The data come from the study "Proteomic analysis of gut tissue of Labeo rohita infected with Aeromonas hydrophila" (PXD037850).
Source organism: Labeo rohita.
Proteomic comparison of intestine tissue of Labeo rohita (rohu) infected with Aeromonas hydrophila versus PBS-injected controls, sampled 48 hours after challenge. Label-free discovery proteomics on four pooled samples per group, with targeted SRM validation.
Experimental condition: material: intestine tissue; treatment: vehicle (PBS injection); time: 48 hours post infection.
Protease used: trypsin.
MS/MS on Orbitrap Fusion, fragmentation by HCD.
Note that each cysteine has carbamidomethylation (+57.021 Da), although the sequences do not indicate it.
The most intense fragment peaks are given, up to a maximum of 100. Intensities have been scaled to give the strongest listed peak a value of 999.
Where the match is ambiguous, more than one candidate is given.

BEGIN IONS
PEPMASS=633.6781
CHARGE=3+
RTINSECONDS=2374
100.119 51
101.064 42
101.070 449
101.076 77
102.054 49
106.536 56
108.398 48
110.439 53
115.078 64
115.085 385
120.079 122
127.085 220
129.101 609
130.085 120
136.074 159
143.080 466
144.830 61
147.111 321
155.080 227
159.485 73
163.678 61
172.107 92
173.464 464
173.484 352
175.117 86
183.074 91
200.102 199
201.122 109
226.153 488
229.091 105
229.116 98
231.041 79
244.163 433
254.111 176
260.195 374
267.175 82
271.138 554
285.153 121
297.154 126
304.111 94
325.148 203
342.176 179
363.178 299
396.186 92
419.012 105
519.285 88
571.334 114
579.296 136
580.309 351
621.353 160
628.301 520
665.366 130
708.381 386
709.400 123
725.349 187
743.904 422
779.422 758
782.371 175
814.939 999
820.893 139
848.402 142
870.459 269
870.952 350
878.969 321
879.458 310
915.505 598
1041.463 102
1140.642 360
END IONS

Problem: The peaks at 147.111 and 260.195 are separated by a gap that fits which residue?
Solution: Gap 113.084: leucine or isoleucine (L/I), residue mass 113.084.

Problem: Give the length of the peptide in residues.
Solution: A total of 20 residues.

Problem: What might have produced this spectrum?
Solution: AAQAAASSTPKPGVSSVEIK (firm)

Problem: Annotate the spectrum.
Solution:
  101.07 Imm-Q
  102.05 Imm-E
  115.09 a2+
  127.09 internal PG-CO
  129.10 y1-H2O+
  130.09 y1-NH3+
  143.08 b2+
  147.11 y1+
  155.08 internal PG
  172.11 internal AQ-CO
  200.10 internal AQ
  201.12 internal VE-CO
  226.15 internal PK
  229.12 internal VE
  254.11 b3-NH3+
  260.20 y2+
  271.14 b3+
  325.15 b4-NH3+
  342.18 b4+
  396.19 b5-NH3+
  621.35 y12++
  708.38 y14++
  743.90 y15++
  779.42 y16++
  814.94 y17++
  870.46 y18-NH3++
  878.97 y18++
  915.51 y9+
  1140.64 y11+

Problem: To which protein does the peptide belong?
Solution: Synemin (H4Q32_013842, A0ABQ8LSD2), residues 81 to 100.

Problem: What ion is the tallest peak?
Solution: You are looking at y17++ at m/z 814.939, which corresponds to the last 17 residues (AAASSTPKPGVSSVEIK), charge 2+.